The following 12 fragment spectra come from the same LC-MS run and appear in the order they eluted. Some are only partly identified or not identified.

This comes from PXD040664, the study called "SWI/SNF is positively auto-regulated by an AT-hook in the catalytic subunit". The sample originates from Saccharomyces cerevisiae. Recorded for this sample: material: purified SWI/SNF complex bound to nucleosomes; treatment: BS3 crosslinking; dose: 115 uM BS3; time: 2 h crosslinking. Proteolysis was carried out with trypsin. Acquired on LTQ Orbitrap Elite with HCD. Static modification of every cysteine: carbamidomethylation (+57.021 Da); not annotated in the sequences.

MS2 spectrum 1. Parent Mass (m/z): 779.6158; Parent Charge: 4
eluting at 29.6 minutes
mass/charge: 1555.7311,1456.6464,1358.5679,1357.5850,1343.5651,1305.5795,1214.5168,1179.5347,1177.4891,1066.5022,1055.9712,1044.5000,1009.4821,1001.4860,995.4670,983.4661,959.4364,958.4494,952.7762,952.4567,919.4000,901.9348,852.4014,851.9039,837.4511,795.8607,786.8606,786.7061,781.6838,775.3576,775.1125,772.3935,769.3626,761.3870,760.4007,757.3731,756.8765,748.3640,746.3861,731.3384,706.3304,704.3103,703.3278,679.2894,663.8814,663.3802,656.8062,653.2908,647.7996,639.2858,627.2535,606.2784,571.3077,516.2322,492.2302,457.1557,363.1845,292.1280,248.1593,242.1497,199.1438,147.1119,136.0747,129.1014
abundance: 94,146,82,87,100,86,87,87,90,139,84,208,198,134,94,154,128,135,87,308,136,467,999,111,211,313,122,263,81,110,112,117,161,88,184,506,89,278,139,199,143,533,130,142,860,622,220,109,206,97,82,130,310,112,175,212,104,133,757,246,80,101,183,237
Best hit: IQKEEEPENNTVIEGVKEESQPDEN[+0.9840]TK isolated at M+1
Confidence: probable, 90%
Molecular formula: C129H208N34O55; Explained intensity: 58%; Bond coverage: 17 of 26
Matched peaks: 147.11 -> y1, 248.16 -> y2, 363.18 -> y3, 492.23 -> y4, 704.31 -> y6, 919.40 -> y8, 1177.49 -> y10, 1305.58 -> y11, 653.29 -> y11^2+, 731.34 -> y13^2+, 795.86 -> y14^2+, 852.40 -> y15^2+, 901.93 -> y16^2+, 952.46 -> y17^2+, 1009.48 -> y18^2+, 1066.50 -> y19^2+, 786.71 -> y21^3+, 958.45 -> y25^3+, 242.15 -> b2, 757.37 -> b6, 983.47 -> b8, 606.28 -> b10^2+, 656.81 -> b11^2+, 706.33 -> b12^2+, 129.10 -> y1-18, 786.86 -> y14-18^2+, 647.80 -> b11-18^2+, 775.11 -> prec-17^4+, 457.16 -> int PDEN[+0.9840], 516.23 -> int KEEE, 775.36 -> prec-17^4+ 13C

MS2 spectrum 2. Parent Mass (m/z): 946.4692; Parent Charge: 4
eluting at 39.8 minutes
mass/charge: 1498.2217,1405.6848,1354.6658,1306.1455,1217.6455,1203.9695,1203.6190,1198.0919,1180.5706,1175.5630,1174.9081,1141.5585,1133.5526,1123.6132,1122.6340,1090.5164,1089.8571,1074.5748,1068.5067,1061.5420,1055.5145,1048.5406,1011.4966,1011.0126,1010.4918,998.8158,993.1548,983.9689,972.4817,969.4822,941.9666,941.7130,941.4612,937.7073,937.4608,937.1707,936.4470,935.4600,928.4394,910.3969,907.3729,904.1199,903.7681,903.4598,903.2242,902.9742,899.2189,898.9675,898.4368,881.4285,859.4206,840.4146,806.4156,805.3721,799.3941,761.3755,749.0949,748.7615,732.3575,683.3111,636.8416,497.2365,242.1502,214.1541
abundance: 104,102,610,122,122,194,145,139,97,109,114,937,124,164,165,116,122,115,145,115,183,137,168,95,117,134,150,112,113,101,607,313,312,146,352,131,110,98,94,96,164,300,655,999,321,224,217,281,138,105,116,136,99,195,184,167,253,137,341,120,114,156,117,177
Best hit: QLGNTSSVANTPSEIPDAHKAEQEDIIEKTESVDK isolated at M+2
Confidence: probable, 85%
Also possible: another sequence or form (unlikely, 15%)
Molecular formula: C158H258N44O63; Explained intensity: 45%; Bond coverage: 12 of 34
Matched peaks: 806.42 -> y7, 935.46 -> y8, 1048.54 -> y9, 1405.68 -> y12, 1141.56 -> y20^2+, 761.38 -> y20^3+, 1198.09 -> y21^2+, 1306.15 -> y23^2+, 1354.67 -> y24^2+, 903.46 -> y24^3+, 998.82 -> y27^3+, 1089.86 -> y30^3+, 1180.57 -> y33^3+, 242.15 -> b2, 972.48 -> b10, 497.24 -> b5-17, 840.41 -> b9-18, 1055.51 -> b11-18, 214.15 -> a2, 941.46 -> prec-18^4+, 941.71 -> prec-17^4+, 941.97 -> prec-17^4+ 13C

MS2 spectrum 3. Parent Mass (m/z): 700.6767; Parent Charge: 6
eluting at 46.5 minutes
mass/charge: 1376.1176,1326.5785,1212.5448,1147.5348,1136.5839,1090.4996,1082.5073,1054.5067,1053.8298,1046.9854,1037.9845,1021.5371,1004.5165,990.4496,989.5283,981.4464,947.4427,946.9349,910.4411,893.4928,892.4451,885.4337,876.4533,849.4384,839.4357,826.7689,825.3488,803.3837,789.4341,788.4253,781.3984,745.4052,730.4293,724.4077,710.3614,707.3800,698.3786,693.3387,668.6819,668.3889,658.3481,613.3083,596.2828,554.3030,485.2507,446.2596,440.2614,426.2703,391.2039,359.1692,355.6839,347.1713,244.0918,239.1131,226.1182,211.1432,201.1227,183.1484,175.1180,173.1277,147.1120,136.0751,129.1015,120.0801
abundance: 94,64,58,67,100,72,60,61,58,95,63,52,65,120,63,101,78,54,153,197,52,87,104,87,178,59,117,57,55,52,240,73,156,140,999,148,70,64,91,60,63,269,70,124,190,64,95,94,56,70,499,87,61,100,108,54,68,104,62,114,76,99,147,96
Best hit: NPFNKPNIETGENHN[+0.9840]GQSISNENDVKPISIEAPQFYR
Confidence: possible, 50%
Also possible: NPFNKPNIETGEN[+0.9840]HNGQSISNENDVKPISIEAPQFYR (unlikely, 10%); NPFNKPN[+0.9840]IETGENHNGQSISNENDVKPISIEAPQFYR (unlikely, 10%); NPFN[+0.9840]KPNIETGENHNGQSISNENDVKPISIEAPQFYR (unlikely, 10%); another sequence or form (unlikely, 20%)
The doubt is over which residue is modified.
Matched peaks for the leading candidate: 175.12 -> y1, 485.25 -> y3, 613.31 -> y4, 710.36 -> y5, 355.68 -> y5^2+, 781.40 -> y6, 391.20 -> y6^2+, 910.44 -> y7, 359.17 -> b3, 946.93 -> b17^2+, 990.45 -> b18^2+, 1046.99 -> b19^2+, 1090.50 -> b20^2+, 1147.53 -> b21^2+, 1326.58 -> b24^2+, 1376.12 -> b25^2+, 596.28 -> y4-17, 693.34 -> y5-17, 347.17 -> y5-17^2+, 981.45 -> b18-18^2+, 1037.98 -> b19-18^2+, 173.13 -> int SI-28, 183.15 -> int PI-28, 201.12 -> int SI, 211.14 -> int PI, 226.12 -> int PQ, 244.09 -> int EN, 426.27 -> int KPIS, 120.08 -> immonium F, 136.08 -> immonium Y, 947.44 -> b17^2+ 13C

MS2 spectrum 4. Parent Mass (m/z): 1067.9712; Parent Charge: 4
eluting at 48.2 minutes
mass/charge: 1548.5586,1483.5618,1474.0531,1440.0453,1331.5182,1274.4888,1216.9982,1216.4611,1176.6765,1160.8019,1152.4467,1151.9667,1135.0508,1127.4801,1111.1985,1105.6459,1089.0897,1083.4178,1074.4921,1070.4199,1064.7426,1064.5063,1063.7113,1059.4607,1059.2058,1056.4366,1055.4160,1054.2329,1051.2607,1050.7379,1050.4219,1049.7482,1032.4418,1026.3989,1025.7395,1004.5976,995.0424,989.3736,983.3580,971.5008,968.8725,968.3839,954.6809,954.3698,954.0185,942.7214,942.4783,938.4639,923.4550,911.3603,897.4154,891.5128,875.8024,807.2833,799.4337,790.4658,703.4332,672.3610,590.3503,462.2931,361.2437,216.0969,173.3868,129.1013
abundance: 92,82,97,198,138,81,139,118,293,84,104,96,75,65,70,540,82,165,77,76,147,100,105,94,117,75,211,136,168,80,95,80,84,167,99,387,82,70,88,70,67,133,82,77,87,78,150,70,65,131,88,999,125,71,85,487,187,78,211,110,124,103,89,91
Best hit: SSGDNSGSDGKNDDDVNRN[+0.9840]GFYEDDSESQATLTSLQTTLK
Confidence: unlikely, 30%
Also possible: SSGDNSGSDGKN[+0.9840]DDDVNRNGFYEDDSESQATLTSLQTTLK (unlikely, 20%); SSGDNSGSDGKNDDDVN[+0.9840]RNGFYEDDSESQATLTSLQTTLK (unlikely, 15%); SSGDN[+0.9840]SGSDGKNDDDVNRNGFYEDDSESQATLTSLQTTLK (unlikely, 15%); another sequence or form (unlikely, 20%)
The doubt is over which residue is modified.
Matched peaks for the leading candidate: 361.24 -> y3, 462.29 -> y4, 590.35 -> y5, 703.43 -> y6, 790.47 -> y7, 891.51 -> y8, 1004.60 -> y9, 1105.65 -> y10, 1176.68 -> y11, 807.28 -> b9, 968.38 -> b19^2+, 1070.42 -> b21^2+, 1151.97 -> b22^2+, 1216.46 -> b23^2+, 1331.52 -> b25^2+, 1055.42 -> b30^3+, 1089.09 -> b31^3+, 129.10 -> y1-18, 1474.05 -> b28-18^2+, 1063.71 -> prec-17^4+, 216.10 -> int SQ

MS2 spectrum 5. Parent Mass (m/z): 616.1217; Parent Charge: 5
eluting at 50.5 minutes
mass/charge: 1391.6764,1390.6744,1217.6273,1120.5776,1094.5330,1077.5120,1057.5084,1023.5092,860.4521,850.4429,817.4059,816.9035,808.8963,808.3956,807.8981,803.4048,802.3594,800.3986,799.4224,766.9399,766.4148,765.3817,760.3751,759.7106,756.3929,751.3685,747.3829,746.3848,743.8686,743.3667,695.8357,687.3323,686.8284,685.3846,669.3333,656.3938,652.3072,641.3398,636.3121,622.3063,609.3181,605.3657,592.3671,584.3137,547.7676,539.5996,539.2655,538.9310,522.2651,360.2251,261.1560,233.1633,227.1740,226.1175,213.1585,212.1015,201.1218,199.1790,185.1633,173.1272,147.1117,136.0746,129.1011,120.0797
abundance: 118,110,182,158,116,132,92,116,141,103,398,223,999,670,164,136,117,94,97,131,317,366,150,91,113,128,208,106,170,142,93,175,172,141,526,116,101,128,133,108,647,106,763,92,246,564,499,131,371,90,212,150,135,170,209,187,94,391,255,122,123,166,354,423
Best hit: VPNPNFLGNCNIKDFKPPYIYSHVNK isolated at M+1
Confidence: probable, 85%
Also possible: VPNPNFLGN[+0.9840]CNIKDFKPPYIYSHVNK (unlikely, 5%); VPNPNFLGNCN[+0.9840]IKDFKPPYIYSHVNK (unlikely, 5%)
A deamidated peptide is hard to tell from a heavier isotope of the unmodified one.
Molecular formula: C142H211N37O38S; Explained intensity: 32%; Bond coverage: 13 of 25
Matched peaks for the leading candidate: 147.11 -> y1, 261.16 -> y2, 360.23 -> y3, 584.31 -> y5, 747.38 -> y6, 860.45 -> y7, 1023.51 -> y8, 1120.58 -> y9, 1217.63 -> y10, 609.32 -> y10^2+, 746.38 -> y18^3+, 765.38 -> y19^3+, 522.27 -> b5, 669.33 -> b6, 129.10 -> y1-18, 652.31 -> b6-17, 641.34 -> a6, 120.08 -> immonium F, 136.07 -> immonium Y

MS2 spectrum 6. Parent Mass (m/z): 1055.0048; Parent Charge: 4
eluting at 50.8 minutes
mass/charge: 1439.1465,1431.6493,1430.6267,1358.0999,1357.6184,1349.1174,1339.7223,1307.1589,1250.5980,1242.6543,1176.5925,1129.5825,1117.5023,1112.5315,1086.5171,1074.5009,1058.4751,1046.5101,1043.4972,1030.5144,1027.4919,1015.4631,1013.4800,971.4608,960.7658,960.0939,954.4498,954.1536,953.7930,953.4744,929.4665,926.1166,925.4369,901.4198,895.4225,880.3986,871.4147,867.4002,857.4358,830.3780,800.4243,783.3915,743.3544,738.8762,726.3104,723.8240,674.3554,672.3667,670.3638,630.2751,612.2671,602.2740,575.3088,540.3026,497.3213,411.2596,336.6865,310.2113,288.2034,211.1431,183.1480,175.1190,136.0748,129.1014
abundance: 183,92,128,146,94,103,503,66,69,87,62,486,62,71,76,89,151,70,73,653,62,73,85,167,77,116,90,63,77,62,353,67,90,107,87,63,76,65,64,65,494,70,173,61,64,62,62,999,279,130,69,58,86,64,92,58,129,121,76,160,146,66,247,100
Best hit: ISN[+0.9840]ANEISANTNNTCTISTSKFESQYPIVTEQPSAEIR isolated at M+1
Confidence: unlikely, 25%
Also possible: ISNAN[+0.9840]EISANTN[+0.9840]NTCTISTSKFESQYPIVTEQPSAEIR (unlikely, 15%); ISNAN[+0.9840]EISANTNN[+0.9840]TCTISTSKFESQYPIVTEQPSAEIR (unlikely, 15%); ISN[+0.9840]ANEISANTN[+0.9840]NTCTISTSKFESQYPIVTEQPSAEIR (unlikely, 10%); another sequence or form (unlikely, 35%)
Matched peaks for the leading candidate: 175.12 -> y1, 288.20 -> y2, 575.31 -> y5, 672.37 -> y6, 336.69 -> y6^2+, 800.42 -> y7, 929.47 -> y8, 1030.51 -> y9, 1129.58 -> y10, 1242.65 -> y11, 1339.72 -> y12, 670.36 -> y12^2+, 630.28 -> b6, 743.35 -> b7, 830.38 -> b8, 901.42 -> b9, 1015.46 -> b10, 1357.62 -> b25^2+, 1439.15 -> b26^2+, 783.39 -> y7-17, 1013.48 -> y9-17, 612.27 -> b6-18, 1349.12 -> b25-17^2+, 1430.63 -> b26-17^2+, 602.27 -> a6, 183.15 -> int PI-28, 211.14 -> int PI, 310.21 -> int PIV, 411.26 -> int PIVT, 540.30 -> int PIVTE, 136.07 -> immonium Y

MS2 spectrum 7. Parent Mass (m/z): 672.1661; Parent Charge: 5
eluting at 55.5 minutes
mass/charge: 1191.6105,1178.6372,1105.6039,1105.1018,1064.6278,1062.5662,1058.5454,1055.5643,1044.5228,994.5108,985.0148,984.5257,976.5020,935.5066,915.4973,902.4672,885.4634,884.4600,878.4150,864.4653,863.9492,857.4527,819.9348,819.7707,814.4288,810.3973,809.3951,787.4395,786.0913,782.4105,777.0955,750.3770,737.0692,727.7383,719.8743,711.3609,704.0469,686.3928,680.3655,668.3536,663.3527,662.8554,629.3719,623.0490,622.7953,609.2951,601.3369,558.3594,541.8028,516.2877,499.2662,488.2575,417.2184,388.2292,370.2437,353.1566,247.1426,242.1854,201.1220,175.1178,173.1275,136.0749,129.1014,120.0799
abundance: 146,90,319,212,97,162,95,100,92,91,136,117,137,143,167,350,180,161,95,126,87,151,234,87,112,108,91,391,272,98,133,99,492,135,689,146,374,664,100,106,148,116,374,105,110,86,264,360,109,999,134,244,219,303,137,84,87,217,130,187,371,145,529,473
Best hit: LKQLTPNEIKELEHLHDAVFVN[+0.9840]TGLQNVR
Confidence: probable, 90%
Molecular formula: C149H242N42O46; Explained intensity: 51%; Bond coverage: 13 of 28
Matched peaks: 175.12 -> y1, 388.23 -> y3, 516.29 -> y4, 629.37 -> y5, 686.39 -> y6, 787.44 -> y7, 902.47 -> y8, 242.19 -> b2, 370.24 -> b3, 680.37 -> b17^3+, 1055.56 -> b18^2+, 704.05 -> b18^3+, 1105.10 -> b19^2+, 737.07 -> b19^3+, 1178.64 -> b20^2+, 786.09 -> b20^3+, 857.45 -> b22^3+, 499.27 -> y4-17, 884.46 -> y8-18, 247.14 -> int VF, 711.36 -> int PNEIKE, 120.08 -> immonium F, 885.46 -> y8-18 13C, 1105.60 -> b19^2+ 13C

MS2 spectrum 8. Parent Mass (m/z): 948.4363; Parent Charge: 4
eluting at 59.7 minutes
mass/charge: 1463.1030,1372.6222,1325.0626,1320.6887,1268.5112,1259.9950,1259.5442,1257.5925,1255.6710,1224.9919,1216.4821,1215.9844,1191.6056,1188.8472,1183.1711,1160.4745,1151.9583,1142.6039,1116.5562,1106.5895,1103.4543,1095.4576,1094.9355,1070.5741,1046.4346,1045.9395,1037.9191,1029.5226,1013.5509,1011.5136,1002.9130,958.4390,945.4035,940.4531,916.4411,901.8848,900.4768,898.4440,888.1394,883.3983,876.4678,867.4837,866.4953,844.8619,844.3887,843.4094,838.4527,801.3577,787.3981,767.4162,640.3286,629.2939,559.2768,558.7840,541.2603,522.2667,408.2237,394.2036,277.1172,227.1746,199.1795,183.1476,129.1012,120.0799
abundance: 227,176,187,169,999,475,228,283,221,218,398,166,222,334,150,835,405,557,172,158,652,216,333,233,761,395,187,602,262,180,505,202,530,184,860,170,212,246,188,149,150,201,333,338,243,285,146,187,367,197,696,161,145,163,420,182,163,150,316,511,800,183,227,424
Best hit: ILPLSNEVFEISENNSDSNSNN[+0.9840]N[+0.9840]GNKDSSFNFNK
Confidence: possible, 55%
Also possible: ILPLSNEVFEISENNSDSNSN[+0.9840]NN[+0.9840]GNKDSSFNFNK (possible, 40%)
The doubt is over which residue is modified.
Matched peaks for the leading candidate: 408.22 -> y3, 522.27 -> y4, 843.41 -> y7, 958.44 -> y8, 1257.59 -> y11, 629.29 -> y11^2+, 1372.62 -> y12, 801.36 -> y14^2+, 844.86 -> y15^2+, 901.88 -> y16^2+, 945.40 -> y17^2+, 1002.91 -> y18^2+, 1046.43 -> y19^2+, 1103.45 -> y20^2+, 1160.47 -> y21^2+, 1224.99 -> y22^2+, 1268.51 -> y23^2+, 1325.06 -> y24^2+, 1463.10 -> y26^2+, 1188.85 -> y32^3+, 227.17 -> b2, 767.42 -> b7, 866.50 -> b8, 1013.55 -> b9, 1142.60 -> b10, 1255.67 -> b11, 129.10 -> y1-18, 1037.92 -> y19-17^2+, 1094.94 -> y20-17^2+, 1151.96 -> y21-17^2+, 1215.98 -> y22-18^2+, 1216.48 -> y22-17^2+, 1260.00 -> y23-17^2+, 199.18 -> a2, 277.12 -> int FE, 541.26 -> int PLSNE, 640.33 -> int PLSNEV, 120.08 -> immonium F

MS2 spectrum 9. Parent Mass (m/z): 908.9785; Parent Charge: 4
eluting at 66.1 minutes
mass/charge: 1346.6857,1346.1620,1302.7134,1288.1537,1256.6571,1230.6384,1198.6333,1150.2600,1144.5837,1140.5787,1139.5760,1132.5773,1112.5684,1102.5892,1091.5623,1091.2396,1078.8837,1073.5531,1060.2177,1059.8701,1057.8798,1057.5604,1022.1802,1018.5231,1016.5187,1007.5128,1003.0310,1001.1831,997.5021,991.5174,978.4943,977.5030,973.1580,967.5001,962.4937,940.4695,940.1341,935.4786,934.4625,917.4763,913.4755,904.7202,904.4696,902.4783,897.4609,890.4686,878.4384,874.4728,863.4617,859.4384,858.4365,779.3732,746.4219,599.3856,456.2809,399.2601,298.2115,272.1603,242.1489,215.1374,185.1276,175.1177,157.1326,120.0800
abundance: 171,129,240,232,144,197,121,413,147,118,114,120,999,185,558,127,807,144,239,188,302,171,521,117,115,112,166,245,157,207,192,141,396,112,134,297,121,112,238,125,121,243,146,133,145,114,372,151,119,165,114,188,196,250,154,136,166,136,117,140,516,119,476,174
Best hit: ALLTGLFVQDN[+0.9840]VNKDAVTDRLASVETDM[+15.9949]PLTLR
Confidence: possible, 55%
Also possible: ALLTGLFVQDNVNKDAVTDRLASVETDM[+15.9949]PLTLR isolated at M+1 (unlikely, 10%); ALLTGLFVQDNVN[+0.9840]KDAVTDRLASVETDM[+15.9949]PLTLR (unlikely, 10%); another sequence or form (unlikely, 25%)
Matched peaks for the leading candidate: 175.12 -> y1, 599.39 -> y5, 746.42 -> y6, 962.49 -> y8, 917.48 -> y16^2+, 1230.64 -> y22^2+, 1288.15 -> y23^2+, 940.13 -> y25^3+, 973.16 -> y26^3+, 1022.18 -> y27^3+, 1059.87 -> y28^3+, 1078.88 -> y29^3+, 1112.57 -> y30^3+, 1150.26 -> y31^3+, 185.13 -> b2, 298.21 -> b3, 399.26 -> b4, 456.28 -> b5, 858.44 -> y15-17^2+, 1198.63 -> y22-64^2+, 157.13 -> a2, 904.47 -> prec-18^4+, 904.72 -> prec-17^4+, 215.14 -> int LT, 272.16 -> int LTG, 120.08 -> immonium F, 940.47 -> y25^3+ 13C

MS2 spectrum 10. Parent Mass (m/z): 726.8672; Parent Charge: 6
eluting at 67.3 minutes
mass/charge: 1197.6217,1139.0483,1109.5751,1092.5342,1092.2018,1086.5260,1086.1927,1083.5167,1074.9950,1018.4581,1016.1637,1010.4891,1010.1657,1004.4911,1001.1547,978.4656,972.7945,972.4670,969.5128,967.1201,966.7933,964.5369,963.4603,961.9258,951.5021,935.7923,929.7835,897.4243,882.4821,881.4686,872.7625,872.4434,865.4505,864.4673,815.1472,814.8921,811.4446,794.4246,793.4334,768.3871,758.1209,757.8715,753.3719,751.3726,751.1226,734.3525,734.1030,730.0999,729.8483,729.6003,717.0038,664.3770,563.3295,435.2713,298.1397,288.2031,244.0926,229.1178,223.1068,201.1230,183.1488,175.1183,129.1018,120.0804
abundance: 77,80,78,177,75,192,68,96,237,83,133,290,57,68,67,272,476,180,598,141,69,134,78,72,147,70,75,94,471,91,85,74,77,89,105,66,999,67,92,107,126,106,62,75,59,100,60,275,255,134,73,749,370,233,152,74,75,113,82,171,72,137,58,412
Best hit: QDGSYTYHSTNKDNKAELIKPIQN[+0.9840]GEIIDISAFTQFLR
Confidence: possible, 60%
Also possible: QDGSYTYHSTNKDNKAELIKPIQNGEIIDISAFTQFLR isolated at M+1 (unlikely, 10%); QDGSYTYHSTN[+0.9840]KDNKAELIKPIQNGEIIDISAFTQFLR (unlikely, 5%); QDGSYTYHSTNKDN[+0.9840]KAELIKPIQNGEIIDISAFTQFLR (unlikely, 5%); another sequence or form (unlikely, 20%)
Matched peaks for the leading candidate: 175.12 -> y1, 288.20 -> y2, 435.27 -> y3, 563.33 -> y4, 664.38 -> y5, 811.44 -> y6, 882.48 -> y7, 969.51 -> y8, 1197.62 -> y10, 244.09 -> b2, 1083.52 -> b19^2+, 978.47 -> b26^3+, 1016.16 -> b27^3+, 1092.20 -> b29^3+, 793.43 -> y6-18, 794.42 -> y6-17, 864.47 -> y7-18, 865.45 -> y7-17, 951.50 -> y8-18, 1018.46 -> b18-17^2+, 1075.00 -> b19-17^2+, 1139.05 -> b20-17^2+, 201.12 -> int IS, 229.12 -> int ID, 120.08 -> immonium F, 1092.53 -> b29^3+ 13C

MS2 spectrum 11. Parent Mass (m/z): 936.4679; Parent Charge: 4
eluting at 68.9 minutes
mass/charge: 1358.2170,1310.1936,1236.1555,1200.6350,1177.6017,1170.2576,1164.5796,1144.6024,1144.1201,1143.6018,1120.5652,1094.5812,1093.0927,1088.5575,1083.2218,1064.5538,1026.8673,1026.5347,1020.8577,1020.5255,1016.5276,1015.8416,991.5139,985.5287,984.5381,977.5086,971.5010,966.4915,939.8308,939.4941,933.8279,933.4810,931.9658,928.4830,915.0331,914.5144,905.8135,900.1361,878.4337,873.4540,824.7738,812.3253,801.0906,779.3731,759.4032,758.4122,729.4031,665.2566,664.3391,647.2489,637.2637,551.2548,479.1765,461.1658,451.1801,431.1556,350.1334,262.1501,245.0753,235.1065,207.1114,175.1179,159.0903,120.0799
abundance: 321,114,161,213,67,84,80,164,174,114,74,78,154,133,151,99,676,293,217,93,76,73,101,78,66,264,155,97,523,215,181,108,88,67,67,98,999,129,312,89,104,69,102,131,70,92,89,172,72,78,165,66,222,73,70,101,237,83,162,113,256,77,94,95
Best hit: SFDEWFNTPFANTGGQDKIELSEEETLLVIRR isolated at M+1
Confidence: likely, 80%
Also possible: SFDEWFN[+0.9840]TPFANTGGQDKIELSEEETLLVIRR (unlikely, 5%)
A deamidated peptide is hard to tell from a heavier isotope of the unmodified one.
Matched peaks for the leading candidate: 175.12 -> y1, 1093.09 -> y19^2+, 1143.60 -> y20^2+, 1200.64 -> y21^2+, 1236.16 -> y22^2+, 873.45 -> y23^3+, 1358.22 -> y24^2+, 905.81 -> y24^3+, 939.49 -> y25^3+, 977.51 -> y26^3+, 1026.53 -> y27^3+, 1088.56 -> y28^3+, 235.11 -> b2, 350.13 -> b3, 479.18 -> b4, 665.26 -> b5, 812.33 -> b6, 461.17 -> b4-18, 647.25 -> b5-18, 207.11 -> a2, 451.18 -> a4, 637.26 -> a5, 931.97 -> prec-17^4+, 245.08 -> int DE, 431.16 -> int DEW, 120.08 -> immonium F, 159.09 -> immonium W, 939.83 -> y25^3+ 13C, 1026.87 -> y27^3+ 13C

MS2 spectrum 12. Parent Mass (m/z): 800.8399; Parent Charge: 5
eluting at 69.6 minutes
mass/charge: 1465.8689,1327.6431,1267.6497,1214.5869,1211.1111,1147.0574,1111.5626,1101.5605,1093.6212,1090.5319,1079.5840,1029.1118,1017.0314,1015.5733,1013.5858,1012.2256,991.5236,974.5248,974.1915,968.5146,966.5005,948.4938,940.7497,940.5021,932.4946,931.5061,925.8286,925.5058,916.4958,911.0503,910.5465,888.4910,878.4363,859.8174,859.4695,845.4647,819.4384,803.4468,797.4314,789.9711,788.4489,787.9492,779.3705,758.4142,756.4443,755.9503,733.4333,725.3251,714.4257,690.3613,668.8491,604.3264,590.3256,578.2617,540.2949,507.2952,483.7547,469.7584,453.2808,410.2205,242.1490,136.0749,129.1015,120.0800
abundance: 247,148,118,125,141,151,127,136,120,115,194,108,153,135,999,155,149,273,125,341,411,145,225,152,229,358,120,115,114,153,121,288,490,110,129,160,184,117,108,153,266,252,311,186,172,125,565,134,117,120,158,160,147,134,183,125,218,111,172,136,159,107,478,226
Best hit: KIPHDLN[+0.9840]FLQESYEVEHVIQIPLNKPLLTEELAK isolated at M+1
Confidence: probable, 90%
Molecular formula: C184H292N44O55; Explained intensity: 57%; Bond coverage: 12 of 33
Matched peaks: 690.36 -> y6, 803.45 -> y7, 1013.59 -> y9, 507.30 -> y9^2+, 1465.87 -> y13, 733.43 -> y13^2+, 789.97 -> y14^2+, 910.55 -> y16^2+, 859.47 -> y22^3+, 888.49 -> y23^3+, 931.51 -> y24^3+, 974.19 -> y25^3+, 819.44 -> b7, 410.22 -> b7^2+, 966.50 -> b8, 483.75 -> b8^2+, 1079.58 -> b9, 540.29 -> b9^2+, 604.33 -> b10^2+, 668.85 -> b11^2+, 1090.53 -> b18^2+, 1211.11 -> b20^2+, 1267.65 -> b21^2+, 129.10 -> y1-18, 948.49 -> b8-18, 242.15 -> int LQ, 453.28 -> int PLNK, 725.33 -> int PHDLN[+0.9840]F, 120.08 -> immonium F, 136.07 -> immonium Y, 911.05 -> y16^2+ 13C, 974.52 -> y25^3+ 13C